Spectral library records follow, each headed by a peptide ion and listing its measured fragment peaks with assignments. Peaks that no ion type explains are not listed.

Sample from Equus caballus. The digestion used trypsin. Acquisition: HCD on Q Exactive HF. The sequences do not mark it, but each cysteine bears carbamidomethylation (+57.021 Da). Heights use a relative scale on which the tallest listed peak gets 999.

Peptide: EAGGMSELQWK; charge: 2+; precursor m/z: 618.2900
<peaks>
129.102 <103> (y(1)-H2O)
130.086 <124> (y(1)-NH3)
147.113 <221> (y(1))
159.092 <197> (W immonium)
173.092 <571> (a(2))
183.076 <410> (b(2)-H2O)
201.088 <173> (b(2))
217.081 <86> (int SE)
240.099 <110> (b(3)-H2O)
242.150 <93> (int LQ)
297.119 <862> (b(4)-H2O)
330.165 <79> (int SEL)
333.193 <584> (y(2))
428.160 <160> (b(5)-H2O)
443.241 <145> (y(3)-H2O)
444.225 <212> (y(3)-NH3)
458.223 <79> (int SELQ)
461.253 <227> (y(3))
574.336 <291> (y(4))
703.384 <248> (y(5))
772.404 <63> (y(6)-H2O)
773.388 <70> (y(6)-NH3)
790.411 <999> (y(6))
921.449 <164> (y(7))
978.473 <137> (y(8))
1035.494 <421> (y(9))
</peaks>
Estimated probability: 99%